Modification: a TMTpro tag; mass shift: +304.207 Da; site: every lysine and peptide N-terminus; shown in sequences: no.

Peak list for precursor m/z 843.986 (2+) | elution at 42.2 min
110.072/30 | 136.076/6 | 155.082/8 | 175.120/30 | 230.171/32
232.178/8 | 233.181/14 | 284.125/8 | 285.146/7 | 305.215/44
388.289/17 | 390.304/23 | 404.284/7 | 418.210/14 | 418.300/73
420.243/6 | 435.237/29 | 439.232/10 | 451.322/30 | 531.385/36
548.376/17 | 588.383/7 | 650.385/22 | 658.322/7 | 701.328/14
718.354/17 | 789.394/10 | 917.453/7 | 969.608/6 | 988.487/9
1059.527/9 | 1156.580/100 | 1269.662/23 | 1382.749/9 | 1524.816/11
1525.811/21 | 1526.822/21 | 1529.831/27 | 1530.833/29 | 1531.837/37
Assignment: LLPAAGAAPGEPYR
Chance of being right: 0.99
Modifications: only the fixed ones; Formula: C71[13C]7H124N18[15N]2O21; Theoretical neutral mass: 1685.9425 Da; Matched intensity: 57%; Bond coverage: 9 of 13; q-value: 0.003; Organism: Mus musculus; Residues the ladder does not order: G6-A7, P9-E11, P12-Y13
Identified fragments:
y12: 1156.580
b1: 418.300
intact tag: 305.215
b2: 531.385
y1: 175.120
y3: 435.237
y13: 1269.662
a1: 390.304
y6: 718.354
y3-NH3: 418.210
y6-NH3: 701.328
y7: 789.394
internal PAAGAA: 439.232
y10: 988.487
y11: 1059.527
internal PG: 155.082
internal PGE: 284.125
y9: 917.453
b8: 969.608
imm. Y: 136.076

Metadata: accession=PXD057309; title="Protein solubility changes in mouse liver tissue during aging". The sample was prepared from Mus musculus. Sample conditions: run type: fraction series; material: liver; fraction: 48. Proteins were proteolysed with trypsin. The peptide ions were fragmented by HCD; the mass spectrometer was Orbitrap Exploris 480.